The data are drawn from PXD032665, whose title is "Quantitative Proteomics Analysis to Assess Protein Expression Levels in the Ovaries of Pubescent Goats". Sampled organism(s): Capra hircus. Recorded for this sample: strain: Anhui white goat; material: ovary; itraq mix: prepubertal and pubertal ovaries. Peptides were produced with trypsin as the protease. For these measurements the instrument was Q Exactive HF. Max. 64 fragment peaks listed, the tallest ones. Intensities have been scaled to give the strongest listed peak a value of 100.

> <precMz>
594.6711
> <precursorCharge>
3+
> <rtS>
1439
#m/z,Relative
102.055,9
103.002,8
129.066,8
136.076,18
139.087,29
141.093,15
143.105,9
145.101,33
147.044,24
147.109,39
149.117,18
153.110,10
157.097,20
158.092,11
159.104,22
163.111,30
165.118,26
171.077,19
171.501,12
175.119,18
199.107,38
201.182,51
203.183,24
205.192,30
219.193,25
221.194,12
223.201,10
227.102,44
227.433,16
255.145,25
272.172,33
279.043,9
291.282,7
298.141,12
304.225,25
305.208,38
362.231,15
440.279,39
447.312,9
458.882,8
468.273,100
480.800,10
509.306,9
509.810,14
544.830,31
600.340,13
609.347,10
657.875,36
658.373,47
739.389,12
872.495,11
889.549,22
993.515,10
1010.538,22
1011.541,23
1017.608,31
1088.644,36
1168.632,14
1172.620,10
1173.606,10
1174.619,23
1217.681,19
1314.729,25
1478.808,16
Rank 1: (itraq8)-YPEAGAGQK(itraq8)PR
How sure: 99%
Modified residues: an iTRAQ 8-plex tag on the N-terminus and an iTRAQ 8-plex tag on K9 | Error: -7.3 ppm | Matched intensity: 39% | Bonds covered: 8 of 10 | Observed mass: 1780.991 Da | Order taken from the database: G7-K9
Ion assignments:
468.273 b1
658.373 y10^2+ M+1
440.279 a1
1088.644 y8
657.875 y10^2+
272.172 y2
1017.608 y7
544.830 y8^2+
1314.729 y10
255.145 y2-17
889.549 y5
1217.681 y9
175.119 y1
136.076 imm Y
600.340 y9-18^2+
298.141 int PEA
158.092 y1-17
609.347 y9^2+
480.800 y6^2+
102.055 imm E
509.306 y7^2+